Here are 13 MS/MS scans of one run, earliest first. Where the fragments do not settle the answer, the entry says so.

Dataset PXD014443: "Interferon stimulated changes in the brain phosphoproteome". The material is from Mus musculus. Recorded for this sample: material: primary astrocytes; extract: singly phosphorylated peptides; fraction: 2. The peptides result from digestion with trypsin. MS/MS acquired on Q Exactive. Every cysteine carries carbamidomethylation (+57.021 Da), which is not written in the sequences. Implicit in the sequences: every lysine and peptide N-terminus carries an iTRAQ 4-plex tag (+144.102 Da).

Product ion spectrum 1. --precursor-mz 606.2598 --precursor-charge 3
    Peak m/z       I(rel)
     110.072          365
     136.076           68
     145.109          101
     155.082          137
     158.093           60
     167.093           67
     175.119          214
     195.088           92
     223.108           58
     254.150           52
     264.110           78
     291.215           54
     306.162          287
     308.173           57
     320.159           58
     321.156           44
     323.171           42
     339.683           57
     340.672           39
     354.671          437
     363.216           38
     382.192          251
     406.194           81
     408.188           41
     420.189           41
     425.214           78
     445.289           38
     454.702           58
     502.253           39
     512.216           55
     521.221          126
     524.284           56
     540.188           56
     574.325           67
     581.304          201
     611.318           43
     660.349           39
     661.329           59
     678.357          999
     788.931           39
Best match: YHGHS[+79.9663]MSDPGVSYR [0.95]
Formula: C72[13C]3H110N22[15N]O26PS
Share of listed intensity explained: 73%
Order not fixed by the main ion series: H2-G3, S5-D8, S12-Y13
Labelled peaks:
  678.36 y6
  354.67 b5-98^2
  110.07 imm. H
  175.12 y1
  581.30 y5
  155.08 int(PG)
  521.22 b8-98^2
  145.11 tag ion
  195.09 int(HG)
  425.21 y3
  136.08 imm. Y
  167.09 int(HG-28)
  158.09 y1-17
  661.33 y6-17
  320.16 b4^2
  308.17 b1
  339.68 y6^2
  524.28 y4
  254.15 int(PGV)
  321.16 y2-17
  408.19 y3-17
  420.19 b6-98^2
  502.25 b3
  660.35 y6-18

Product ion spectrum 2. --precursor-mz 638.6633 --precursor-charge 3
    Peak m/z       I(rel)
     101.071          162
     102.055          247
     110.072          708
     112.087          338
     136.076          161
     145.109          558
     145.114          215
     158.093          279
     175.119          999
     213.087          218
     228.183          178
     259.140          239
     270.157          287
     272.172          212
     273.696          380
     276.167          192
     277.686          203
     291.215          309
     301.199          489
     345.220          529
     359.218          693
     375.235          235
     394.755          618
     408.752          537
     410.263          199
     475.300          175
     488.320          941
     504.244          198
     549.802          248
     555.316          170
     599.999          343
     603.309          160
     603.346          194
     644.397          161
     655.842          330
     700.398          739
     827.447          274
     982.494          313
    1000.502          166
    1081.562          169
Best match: HKYVSGSS[+79.9663]PDLVTR [0.80]; or HKYVSGS[+79.9663]SPDLVTR [0.10]; or HKYVS[+79.9663]GSSPDLVTR [0.05]
Positional isomers that this scan does not fully resolve.
Labelled peaks, taking the likeliest candidate:
  175.12 y1
  488.32 y4
  700.40 y6
  110.07 imm. H
  359.22 b3^2
  145.11 tag ion
  408.75 b4^2
  112.09 imm. R-17
  158.09 y1-17
  259.14 y2-17
  375.24 y3
  213.09 int(PD)
  277.69 b2^2
  603.35 y5
  276.17 y2
  1000.50 y10-98
  136.08 imm. Y

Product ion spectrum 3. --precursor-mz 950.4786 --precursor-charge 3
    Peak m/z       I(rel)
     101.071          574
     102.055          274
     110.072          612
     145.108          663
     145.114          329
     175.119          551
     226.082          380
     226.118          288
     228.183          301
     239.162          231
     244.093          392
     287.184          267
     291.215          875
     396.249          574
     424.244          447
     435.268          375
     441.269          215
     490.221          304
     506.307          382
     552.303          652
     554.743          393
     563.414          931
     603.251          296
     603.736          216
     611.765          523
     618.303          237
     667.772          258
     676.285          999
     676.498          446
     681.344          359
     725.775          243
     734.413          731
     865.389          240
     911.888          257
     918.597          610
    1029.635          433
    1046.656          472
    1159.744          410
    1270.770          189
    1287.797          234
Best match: AAHQES[+79.9663]DNENEIQIQNQLKK [0.99]
Formula: C108[13C]9H194N34[15N]3O43P
Share of listed intensity explained: 73%
Order not fixed by the main ion series: A1-A2, S6-E9, N10-I12, N16-Q17
Labelled peaks:
  676.29 b11-98^2
  563.41 y2
  291.22 y1
  145.11 tag ion
  552.30 b4
  110.07 imm. H
  918.60 y5
  101.07 imm. Q
  396.25 a3
  611.77 b10-98^2
  1046.66 y6
  424.24 b3
  676.50 y3
  1029.64 y6-17
  1159.74 y7
  554.74 b9-98^2
  244.09 int(NE)
  226.08 int(NE-18)
  681.34 b5
  490.22 b8-98^2
  102.06 imm. E
  287.18 b2
  865.39 b7-98
  1287.80 y8
  603.74 b9^2
  1270.77 y8-17

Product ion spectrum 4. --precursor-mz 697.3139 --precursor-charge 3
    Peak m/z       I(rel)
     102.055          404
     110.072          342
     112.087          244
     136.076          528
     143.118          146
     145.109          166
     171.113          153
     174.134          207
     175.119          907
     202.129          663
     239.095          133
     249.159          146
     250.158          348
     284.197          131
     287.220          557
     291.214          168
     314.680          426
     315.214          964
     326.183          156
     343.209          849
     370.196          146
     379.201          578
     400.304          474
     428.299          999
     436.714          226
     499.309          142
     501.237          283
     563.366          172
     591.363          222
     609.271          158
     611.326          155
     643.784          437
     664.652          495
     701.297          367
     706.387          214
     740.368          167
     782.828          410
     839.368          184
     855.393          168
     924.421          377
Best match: GLLYDS[+79.9663]SEEDEERPAR [0.90]; or GLLYDSS[+79.9663]EEDEERPAR [0.10]
Positional isomers that this scan does not fully resolve.
Formula: C81[13C]3H133N23[15N]O36P
Share of listed intensity explained: 87%
Order not fixed by the main ion series: S7-E8, P14-A15
Labelled peaks, taking the likeliest candidate:
  428.30 b3
  315.21 b2
  175.12 y1
  343.21 y3
  202.13 b1
  379.20 y6^2
  287.22 a2
  136.08 imm. Y
  664.65 parent-98^3
  400.30 a3
  643.78 y11-98^2
  314.68 y5^2
  782.83 y13-98^2
  102.06 imm. E
  701.30 y12-98^2
  250.16 y4^2
  501.24 y8^2
  112.09 imm. R-17
  436.71 y7^2
  591.36 b4
  706.39 b5
  174.13 a1
  839.37 y14-98^2
  563.37 a4
  740.37 y6-17
  145.11 tag ion
  609.27 y10^2
  326.18 y3-17
  611.33 y5-17
  370.20 y6-18^2
  499.31 y4

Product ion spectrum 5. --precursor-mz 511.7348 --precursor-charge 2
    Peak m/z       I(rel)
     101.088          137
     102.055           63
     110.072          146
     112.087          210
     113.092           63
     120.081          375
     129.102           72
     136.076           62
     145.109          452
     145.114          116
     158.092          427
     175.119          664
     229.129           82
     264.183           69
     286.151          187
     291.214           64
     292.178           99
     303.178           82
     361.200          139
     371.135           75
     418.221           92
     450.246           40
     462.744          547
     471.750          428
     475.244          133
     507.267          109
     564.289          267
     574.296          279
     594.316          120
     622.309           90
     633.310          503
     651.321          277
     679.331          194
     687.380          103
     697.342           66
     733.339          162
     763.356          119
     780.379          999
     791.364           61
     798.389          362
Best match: FS[+79.9663]GGFGAR [0.99]
Formula: C40[13C]3H64N12[15N]O14P
Share of listed intensity explained: 56%
Order not fixed by the main ion series: G6-A7
Labelled peaks:
  175.12 y1
  462.74 parent-98^2
  633.31 y7-98
  145.11 tag ion
  158.09 y1-17
  120.08 imm. F
  564.29 y6
  112.09 imm. R-17
  679.33 b6-98
  286.15 y3-17
  361.20 b2-98
  475.24 b4-98
  507.27 y5
  292.18 b1
  418.22 b3-98
  622.31 b5-98
  303.18 y3
  229.13 y2-17
  264.18 a1
  450.25 y4

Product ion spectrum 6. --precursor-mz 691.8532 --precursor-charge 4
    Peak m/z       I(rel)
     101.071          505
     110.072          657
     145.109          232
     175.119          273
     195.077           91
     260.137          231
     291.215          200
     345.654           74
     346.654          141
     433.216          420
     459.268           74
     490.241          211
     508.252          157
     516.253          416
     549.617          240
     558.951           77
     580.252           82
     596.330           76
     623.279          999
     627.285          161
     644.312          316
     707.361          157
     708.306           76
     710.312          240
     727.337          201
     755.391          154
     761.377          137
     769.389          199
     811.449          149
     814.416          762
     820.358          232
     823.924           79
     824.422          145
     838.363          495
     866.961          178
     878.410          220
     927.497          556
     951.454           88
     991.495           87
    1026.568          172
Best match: DFTDSQLQEGKHVIGLQM[+15.9949]GSNR [0.99]
Formula: C111[13C]6H190N34[15N]2O39S
Share of listed intensity explained: 80%
Order not fixed by the main ion series: F2-T3, Q8-K11, G15-L16, G19-N21
Labelled peaks:
  623.28 b4
  814.42 y8-64
  110.07 imm. H
  927.50 y9-64
  101.07 imm. Q
  838.36 b6
  433.22 y4
  516.25 y5-64
  644.31 y6-64
  175.12 y1
  710.31 b5
  820.36 b6-18
  145.11 tag ion
  260.14 b1
  878.41 y8
  490.24 b3-18
  769.39 b11^2
  1026.57 y10-64
  508.25 b3
  951.45 b7
  991.50 y9
  580.25 y5
  558.95 b12^3
  596.33 int(EGKH)
  708.31 y6
  459.27 int(EGK)
  345.65 y6-18^2

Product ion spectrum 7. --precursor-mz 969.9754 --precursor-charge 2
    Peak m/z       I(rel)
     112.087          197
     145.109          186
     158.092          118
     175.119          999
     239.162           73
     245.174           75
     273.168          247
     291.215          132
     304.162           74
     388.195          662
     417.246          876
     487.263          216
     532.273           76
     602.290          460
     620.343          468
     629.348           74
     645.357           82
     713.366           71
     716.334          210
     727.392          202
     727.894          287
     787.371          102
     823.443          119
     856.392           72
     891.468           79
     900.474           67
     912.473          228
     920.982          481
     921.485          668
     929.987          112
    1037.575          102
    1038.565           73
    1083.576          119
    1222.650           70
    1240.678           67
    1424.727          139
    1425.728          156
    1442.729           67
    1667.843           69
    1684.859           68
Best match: QDVDNAS[+79.9663]LARLDLER [0.99]
Formula: C74[13C]3H132N24[15N]O31P
Share of listed intensity explained: 82%
Order not fixed by the main ion series: S7-R10
Labelled peaks:
  175.12 y1
  417.25 y3
  921.49 parent-98^2+i
  388.20 b2
  920.98 parent-98^2
  620.34 y11-98^2
  602.29 b4
  727.89 y13-98^2+i
  273.17 b1
  487.26 b3
  716.33 b5
  727.39 y13-98^2
  112.09 imm. R-17
  145.11 tag ion
  1425.73 b12-98+i
  1424.73 b12-98
  158.09 y1-17
  787.37 b6
  645.36 y5
  532.27 y4
  245.17 a1
  304.16 y2
  856.39 b7-98

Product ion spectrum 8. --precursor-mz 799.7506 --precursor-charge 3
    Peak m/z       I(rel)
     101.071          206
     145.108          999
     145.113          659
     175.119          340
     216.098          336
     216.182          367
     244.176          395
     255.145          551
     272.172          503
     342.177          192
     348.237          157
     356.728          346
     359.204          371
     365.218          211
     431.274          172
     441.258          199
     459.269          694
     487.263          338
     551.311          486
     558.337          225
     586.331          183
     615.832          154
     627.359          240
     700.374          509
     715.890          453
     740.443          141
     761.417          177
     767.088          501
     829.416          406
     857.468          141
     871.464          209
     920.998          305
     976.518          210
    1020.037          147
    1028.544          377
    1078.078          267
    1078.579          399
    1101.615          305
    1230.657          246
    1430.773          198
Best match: VSQVS[+79.9663]LESLEKENVQSPR [0.99]
Formula: C93[13C]6H170N27[15N]2O37P
Share of listed intensity explained: 81%
Order not fixed by the main ion series: S2-Q3, S5-E7, S8-L9
Labelled peaks:
  145.11 tag ion
  459.27 b3
  255.15 y2-17
  700.37 y6
  272.17 y2
  767.09 parent-98^3
  551.31 y8^2
  715.89 y11^2
  829.42 y7
  244.18 b1
  1028.54 y17-98^2
  359.20 y3
  216.18 a1
  175.12 y1
  487.26 y4
  216.10 int(SQ)
  921.00 y15-98^2
  1101.62 y8
  1230.66 y9
  627.36 b5-98
  558.34 b4
  871.46 y14-98^2
  101.07 imm. Q
  441.26 b3-18
  1430.77 y11
  342.18 y3-17
  586.33 y5
  431.27 a3
  615.83 y9^2
  857.47 b13-98^2
  740.44 b6-98

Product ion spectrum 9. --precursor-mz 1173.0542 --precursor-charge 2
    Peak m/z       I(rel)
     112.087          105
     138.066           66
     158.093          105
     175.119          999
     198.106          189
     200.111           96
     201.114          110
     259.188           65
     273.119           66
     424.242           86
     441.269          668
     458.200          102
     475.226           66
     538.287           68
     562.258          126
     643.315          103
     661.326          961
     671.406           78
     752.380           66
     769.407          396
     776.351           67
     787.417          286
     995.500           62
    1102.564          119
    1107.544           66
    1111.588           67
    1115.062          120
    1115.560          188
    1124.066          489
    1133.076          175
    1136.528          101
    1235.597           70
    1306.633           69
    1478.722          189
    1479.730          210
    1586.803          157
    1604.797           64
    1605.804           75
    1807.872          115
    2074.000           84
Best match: RGT[+79.9663]GGVDTAAVGGVFDVSNADR [0.90]
Formula: C91[13C]3H154N30[15N]O37P
Share of listed intensity explained: 70%
Order not fixed by the main ion series: R1-D7, T8-A9, G12-F15, N19-D21
Labelled peaks:
  175.12 y1
  661.33 y6
  441.27 b3-98
  1124.07 parent-98^2
  769.41 b7-98
  1479.73 y15+i
  1478.72 y15
  1586.80 b16-98
  562.26 y5
  112.09 imm. R-17
  158.09 y1-17
  643.32 y6-18
  458.20 y4-17
  1136.53 y11
  1235.60 y12
  1306.63 y13
  1111.59 b11-98
  776.35 y7
  273.12 y2-17
  475.23 y4

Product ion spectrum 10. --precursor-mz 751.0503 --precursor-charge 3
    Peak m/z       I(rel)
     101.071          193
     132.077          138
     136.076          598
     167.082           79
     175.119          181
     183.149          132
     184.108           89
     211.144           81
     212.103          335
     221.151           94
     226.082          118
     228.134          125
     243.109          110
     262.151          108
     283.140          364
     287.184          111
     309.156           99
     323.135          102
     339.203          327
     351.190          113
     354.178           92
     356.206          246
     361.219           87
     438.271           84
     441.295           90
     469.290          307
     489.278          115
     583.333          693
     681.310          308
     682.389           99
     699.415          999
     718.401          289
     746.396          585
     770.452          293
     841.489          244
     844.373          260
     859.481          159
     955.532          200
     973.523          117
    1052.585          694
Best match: AAS[+79.9663]LNYLNQPNAAPLQVSR [0.99]
Formula: C92[13C]3H156N28[15N]O32P
Share of listed intensity explained: 88%
Order not fixed by the main ion series: A1-A2, S3-N5, L7-Q9, P14-L15
Labelled peaks:
  699.42 y6
  1052.59 y10
  583.33 b5-98
  136.08 imm. Y
  746.40 b6-98
  283.14 int(PNA)
  212.10 int(PN)
  339.20 int(PLQ)
  681.31 b5
  469.29 b4-98
  770.45 y7
  844.37 b6
  356.21 b3-98
  841.49 y8
  955.53 y9
  101.07 imm. Q
  175.12 y1
  859.48 b7-98
  183.15 int(PL-28)
  228.13 int(LN)
  973.52 b8-98
  489.28 y4
  287.18 b2
  243.11 int(NQ)
  262.15 y2
  682.39 y6-17
  354.18 int(PNAA)
  184.11 int(PN-28)
  361.22 y3
  438.27 int(PLQV)
  211.14 int(PL)

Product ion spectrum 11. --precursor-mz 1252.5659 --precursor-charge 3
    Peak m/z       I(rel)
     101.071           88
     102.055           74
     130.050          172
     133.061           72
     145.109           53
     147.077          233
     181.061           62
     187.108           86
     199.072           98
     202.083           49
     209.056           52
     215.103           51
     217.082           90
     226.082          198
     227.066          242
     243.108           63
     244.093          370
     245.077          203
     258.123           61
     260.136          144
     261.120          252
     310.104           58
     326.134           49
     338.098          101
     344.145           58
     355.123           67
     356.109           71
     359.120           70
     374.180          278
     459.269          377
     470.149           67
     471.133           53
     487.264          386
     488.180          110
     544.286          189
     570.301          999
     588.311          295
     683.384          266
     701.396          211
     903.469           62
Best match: DNLTLWTSDM[+15.9949]QGDGEEQNKEALQDVEDENQ [0.55]
Labelled peaks:
  570.30 b4-18
  487.26 b3
  459.27 a3
  244.09 y2-17
  588.31 b4
  374.18 b2
  683.38 b5-18
  261.12 y2
  227.07 int(ED-18)
  147.08 y1
  701.40 b5
  245.08 int(ED)
  130.05 y1-17
  260.14 b1
  217.08 int(ED-28)
  101.07 imm. Q
  187.11 int(DV-28)
  102.06 imm. E
  359.12 int(DEN)
  243.11 y2-18
  344.15 int(DVE)
  145.11 tag ion
  215.10 int(DV)
  326.13 int(DVE-18)

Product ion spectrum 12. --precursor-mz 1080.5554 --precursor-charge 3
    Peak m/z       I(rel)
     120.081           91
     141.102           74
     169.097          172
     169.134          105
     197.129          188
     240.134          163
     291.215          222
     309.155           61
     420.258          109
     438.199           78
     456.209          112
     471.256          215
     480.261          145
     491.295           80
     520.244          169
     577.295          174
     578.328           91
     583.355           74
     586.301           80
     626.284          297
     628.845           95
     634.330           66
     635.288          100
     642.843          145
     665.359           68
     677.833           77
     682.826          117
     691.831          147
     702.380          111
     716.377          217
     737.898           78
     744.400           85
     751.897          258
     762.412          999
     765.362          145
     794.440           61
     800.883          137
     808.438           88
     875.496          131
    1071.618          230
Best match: RRGS[+79.9663]GSVDETLFALPAASEPVIPSSAEK [0.60]; or RRGSGS[+79.9663]VDETLFALPAASEPVIPSSAEK [0.35]
Positional isomers that this scan does not fully resolve.
Labelled peaks, taking the likeliest candidate:
  762.41 y6
  626.28 b10-18^2
  751.90 b13-98^2
  1071.62 y9
  291.22 y1
  716.38 b12-98^2
  471.26 b8-98^2
  197.13 int(PV)
  169.10 int(PA)
  520.24 b8^2
  240.13 int(PAA)
  691.83 b11^2
  765.36 b12^2
  642.84 b11-98^2
  800.88 b13^2
  875.50 y7
  682.83 b11-18^2
  456.21 int(PAASE)
  420.26 y2
  169.13 int(PV-28)
  635.29 b10^2
  578.33 y4
  120.08 imm. F
  808.44 b14-98^2
  744.40 y6-18
  491.30 y3
  586.30 b10-98^2
  141.10 int(PA-28)
  583.36 b4-98
  665.36 y5

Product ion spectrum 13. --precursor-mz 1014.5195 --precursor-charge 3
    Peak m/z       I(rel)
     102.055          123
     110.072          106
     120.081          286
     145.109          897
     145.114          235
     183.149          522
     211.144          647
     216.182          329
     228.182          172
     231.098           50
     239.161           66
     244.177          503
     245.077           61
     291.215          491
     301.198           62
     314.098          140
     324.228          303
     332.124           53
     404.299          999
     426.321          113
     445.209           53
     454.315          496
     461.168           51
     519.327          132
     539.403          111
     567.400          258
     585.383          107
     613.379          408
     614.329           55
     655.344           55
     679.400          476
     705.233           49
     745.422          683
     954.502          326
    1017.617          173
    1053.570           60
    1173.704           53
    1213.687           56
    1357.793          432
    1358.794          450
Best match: VPLLFS[+79.9663]DEEDSEVPSGVKPEDLK [0.85]
Formula: C124[13C]9H214N28[15N]3O47P
Share of listed intensity explained: 85%
Order not fixed by the main ion series: P2-L3, F5-V13, P14-S15, G16-V17, P19-E20
Labelled peaks:
  404.30 y2
  145.11 tag ion
  745.42 y5
  211.14 int(PL)
  183.15 int(PL-28)
  244.18 b1
  454.32 b3
  291.22 y1
  679.40 y10^2
  1358.79 y10+i
  1357.79 y10
  613.38 int(PSGVK)
  216.18 a1
  324.23 int(PLL)
  120.08 imm. F
  567.40 b4
  1017.62 y6
  519.33 y3
  102.06 imm. E
  426.32 a3
  539.40 a4
  245.08 int(DE)
  614.33 int(KPED)
  1173.70 y8